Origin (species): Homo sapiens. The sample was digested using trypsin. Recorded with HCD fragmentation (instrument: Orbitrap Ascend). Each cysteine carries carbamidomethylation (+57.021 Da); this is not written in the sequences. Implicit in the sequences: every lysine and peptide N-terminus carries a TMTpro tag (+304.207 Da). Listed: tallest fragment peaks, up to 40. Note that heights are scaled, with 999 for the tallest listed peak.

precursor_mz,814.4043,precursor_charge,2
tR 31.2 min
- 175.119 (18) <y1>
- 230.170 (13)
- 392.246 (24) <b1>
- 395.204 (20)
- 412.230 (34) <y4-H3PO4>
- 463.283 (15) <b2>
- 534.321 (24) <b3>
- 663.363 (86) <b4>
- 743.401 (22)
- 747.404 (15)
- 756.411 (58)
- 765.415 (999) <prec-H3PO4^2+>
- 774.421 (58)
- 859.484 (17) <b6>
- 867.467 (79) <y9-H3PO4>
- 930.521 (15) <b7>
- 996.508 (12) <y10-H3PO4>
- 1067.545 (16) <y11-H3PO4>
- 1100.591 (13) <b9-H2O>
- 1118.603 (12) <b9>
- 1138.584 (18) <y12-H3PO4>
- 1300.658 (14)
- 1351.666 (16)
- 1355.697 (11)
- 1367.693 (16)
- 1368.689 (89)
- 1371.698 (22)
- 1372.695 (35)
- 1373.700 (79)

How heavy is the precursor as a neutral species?
The neutral mass is 1626.794 Da, from (m/z − 1.00728) × 2.

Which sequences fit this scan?
SAAEPVASTPAS[Phospho]R (0.90); SAAEPVAST[Phospho]PASR (0.05)

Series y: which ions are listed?
y1.